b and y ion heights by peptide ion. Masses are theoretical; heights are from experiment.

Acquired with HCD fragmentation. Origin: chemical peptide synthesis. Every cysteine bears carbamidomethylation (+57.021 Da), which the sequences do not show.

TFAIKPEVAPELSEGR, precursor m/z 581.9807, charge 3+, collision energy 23
232.140 20 y2
249.123 160 b2
320.160 70 b3
361.183 20 y3
394.201 999 y7^2
429.719 100 y8^2
433.245 50 b4
443.755 30 b8^2
448.215 110 y4
479.274 60 b9^2
527.800 10 b10^2
561.299 100 y5
592.322 40 b11^2
656.349 50 y12^2
690.342 60 y6
712.891 50 y13^2
748.409 410 y14^2
787.394 400 y7
821.944 20 y15^2
858.432 30 y8
886.503 90 b8
957.540 260 b9
1183.595 40 y11

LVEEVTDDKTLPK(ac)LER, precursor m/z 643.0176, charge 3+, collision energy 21
213.160 270 b2
342.202 50 b3
342.706 170 y5^2
399.248 20 y6^2
417.246 10 y3
471.245 60 b4
565.782 40 b10^2
570.313 60 b5
571.332 50 y9^2
622.324 40 b11^2
628.846 50 y10^2
671.361 10 b6
679.370 230 y11^2
684.404 300 y5
728.904 140 y12^2
793.425 180 y13^2
797.488 20 y6
857.947 999 y14^2
898.536 20 y7
907.481 100 y15^2
1130.558 50 b10
1243.642 40 b11

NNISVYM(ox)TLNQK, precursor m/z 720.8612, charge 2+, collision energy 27
147.113 160 y1
229.093 999 b2
275.171 30 y2
342.177 470 b3
389.214 210 y3
429.209 60 b4
502.298 80 y4
603.346 140 y5
606.818 50 y10^2
691.341 30 b6
750.381 150 y6
913.445 569 y7
1012.513 260 y8
1052.508 40 b9
1099.545 969 y9
1212.629 150 y10
1294.610 30 b11

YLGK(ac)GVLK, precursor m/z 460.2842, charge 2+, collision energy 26
147.113 40 y1
260.197 40 y2
277.155 140 b2
378.753 50 y7^2
416.287 50 y4
586.392 30 y5
643.414 999 y6
660.372 10 b6
756.498 210 y7

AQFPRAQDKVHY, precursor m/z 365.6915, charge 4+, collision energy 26
182.081 200 y1
200.103 114 b2
273.655 29 y4^2
319.140 143 y2
371.865 271 y9^3
418.208 71 y3
420.888 671 y10^3
463.574 29 y11^3
508.767 71 y8^2
546.303 43 y4
557.294 999 y9^2
600.325 43 b5
630.828 43 y10^2
661.330 57 y5

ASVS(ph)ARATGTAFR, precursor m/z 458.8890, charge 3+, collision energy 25
159.076 420 b2
175.119 80 y1
247.640 20 y4^2
322.187 60 y2
326.644 20 b6^2
393.224 100 y3
412.687 20 b8^2
440.243 490 y8^2
441.197 30 b9^2
475.762 430 y9^2
494.272 70 y4
551.294 290 y5
559.261 999 y10^2
608.795 430 y11^2
652.311 879 y12^2
723.378 50 y7

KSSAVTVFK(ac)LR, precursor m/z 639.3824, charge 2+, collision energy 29
175.119 180 y1
216.134 190 b2
288.203 250 y2
303.166 60 b3
374.203 100 b4
458.309 60 y3
473.272 250 b5
574.320 60 b6
575.335 10 y10^2
605.377 330 y4
673.388 80 b7
704.445 250 y5
805.493 999 y6
820.456 10 b8
904.561 430 y7
975.599 220 y8
1062.631 649 y9
1103.646 20 b10
1149.663 899 y10

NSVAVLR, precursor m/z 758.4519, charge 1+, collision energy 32
175.119 809 y1
202.082 180 b2
288.203 120 y2
301.151 490 b3
372.188 999 b4
387.271 60 y3
458.309 120 y4
471.256 290 b5
584.340 40 b6

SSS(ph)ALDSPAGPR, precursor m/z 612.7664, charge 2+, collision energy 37
175.071 80 b2
175.119 90 y1
272.172 50 y2
329.193 90 y3
400.230 50 y4
442.235 90 y9^2
497.283 450 y5
584.315 749 y6
699.342 999 y7
812.426 340 y8
883.463 170 y9

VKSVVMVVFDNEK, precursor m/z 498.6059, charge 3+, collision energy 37
147.113 200 y1
228.171 130 b2
276.155 160 y2
315.203 60 b3
322.694 20 b6^2
326.650 30 y5^2
390.198 400 y3
414.271 160 b4
505.225 490 y4
513.340 220 b5
644.380 390 b6
652.294 999 y5
743.448 140 b7
751.362 519 y6
842.517 20 b8
850.430 120 y7
981.471 20 y8

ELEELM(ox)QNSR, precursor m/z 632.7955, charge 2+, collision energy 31
175.119 110 y1
243.134 400 b2
262.151 250 y2
372.177 230 b3
376.194 370 y3
382.690 170 y6^2
501.219 150 b4
504.252 799 y4
511.732 20 y8^2
568.274 20 y9^2
614.303 20 b5
651.288 999 y5
764.372 759 y6
893.415 699 y7
1022.457 629 y8

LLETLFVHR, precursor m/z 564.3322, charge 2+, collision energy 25
175.119 110 y1
227.175 589 b2
312.178 150 y2
336.203 20 y5^2
356.218 150 b3
386.727 50 y6^2
411.246 180 y3
451.248 380 y7^2
457.266 120 b4
507.790 380 y8^2
558.315 549 y4
570.350 70 b5
671.399 250 y5
717.418 30 b6
772.446 529 y6
816.487 20 b7
901.489 999 y7
953.545 40 b8
1014.573 60 y8